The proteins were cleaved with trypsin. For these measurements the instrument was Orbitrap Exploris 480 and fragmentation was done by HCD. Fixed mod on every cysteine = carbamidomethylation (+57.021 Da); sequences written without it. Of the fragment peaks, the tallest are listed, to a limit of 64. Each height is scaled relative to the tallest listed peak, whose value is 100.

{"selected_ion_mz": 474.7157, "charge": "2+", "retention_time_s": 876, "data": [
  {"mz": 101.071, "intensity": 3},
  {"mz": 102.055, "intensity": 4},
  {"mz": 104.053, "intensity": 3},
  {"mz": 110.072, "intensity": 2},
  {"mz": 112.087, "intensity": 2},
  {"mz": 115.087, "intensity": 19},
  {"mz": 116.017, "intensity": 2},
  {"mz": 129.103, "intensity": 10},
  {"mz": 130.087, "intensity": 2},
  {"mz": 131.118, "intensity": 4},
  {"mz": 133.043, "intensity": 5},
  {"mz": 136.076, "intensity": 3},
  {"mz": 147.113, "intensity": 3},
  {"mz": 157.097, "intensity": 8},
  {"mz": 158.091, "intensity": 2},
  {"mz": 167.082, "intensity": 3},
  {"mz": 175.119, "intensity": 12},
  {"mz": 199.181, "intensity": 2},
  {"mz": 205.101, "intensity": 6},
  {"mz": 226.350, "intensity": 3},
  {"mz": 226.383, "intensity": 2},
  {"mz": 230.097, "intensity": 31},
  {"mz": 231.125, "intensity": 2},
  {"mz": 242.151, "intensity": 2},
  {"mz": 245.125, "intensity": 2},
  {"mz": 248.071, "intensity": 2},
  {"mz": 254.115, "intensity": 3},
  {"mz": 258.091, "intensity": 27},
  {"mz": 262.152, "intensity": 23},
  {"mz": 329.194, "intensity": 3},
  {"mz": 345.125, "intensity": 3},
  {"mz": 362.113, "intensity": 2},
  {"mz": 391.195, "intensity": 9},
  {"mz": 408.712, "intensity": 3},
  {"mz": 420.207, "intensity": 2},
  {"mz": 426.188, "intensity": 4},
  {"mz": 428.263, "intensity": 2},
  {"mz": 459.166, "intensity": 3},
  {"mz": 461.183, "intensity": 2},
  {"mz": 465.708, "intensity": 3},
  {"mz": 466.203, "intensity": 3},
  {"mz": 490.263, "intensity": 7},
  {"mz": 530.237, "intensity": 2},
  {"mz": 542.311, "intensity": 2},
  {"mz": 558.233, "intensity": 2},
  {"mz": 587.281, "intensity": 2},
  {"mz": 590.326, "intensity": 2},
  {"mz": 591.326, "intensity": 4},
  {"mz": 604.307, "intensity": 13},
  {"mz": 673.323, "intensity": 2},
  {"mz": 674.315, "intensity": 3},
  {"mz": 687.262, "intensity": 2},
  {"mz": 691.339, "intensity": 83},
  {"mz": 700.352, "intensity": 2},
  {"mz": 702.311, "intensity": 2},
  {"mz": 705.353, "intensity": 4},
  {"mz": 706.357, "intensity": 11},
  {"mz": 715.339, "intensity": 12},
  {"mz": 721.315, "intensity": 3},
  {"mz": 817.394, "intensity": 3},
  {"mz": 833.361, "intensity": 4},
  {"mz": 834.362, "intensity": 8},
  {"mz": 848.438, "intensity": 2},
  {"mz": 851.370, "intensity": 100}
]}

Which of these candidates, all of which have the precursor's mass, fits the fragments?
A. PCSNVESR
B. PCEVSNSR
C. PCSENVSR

A
Number of matched b and y ions: 12 for A, 6 for B and 8 for C.

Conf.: 99%
Assignments:
* 851.370 = y7
* 691.339 = y6
* 230.097 = a2
* 258.091 = b2
* 262.152 = y2
* 604.307 = y5
* 175.119 = y1
* 391.195 = y3
* 490.263 = y4
* 133.043 = imm(C(cam))
* 426.188 = y7^2+
* 833.361 = y7-H2O
* 102.055 = imm(E)
* 465.708 = p-H2O^2+
* 345.125 = b3
* 466.203 = p-NH3^2+
* 674.315 = y6-NH3
* 459.166 = b4
* 673.323 = y6-H2O
* 245.125 = y2-NH3
* 158.091 = y1-NH3
* 558.233 = b5
* 587.281 = y5-NH3
* 362.113 = int(CSN)
* 248.071 = int(CS)
* 112.087 = imm(R-NH3)
* 461.183 = int(CSNV)
* 530.237 = a5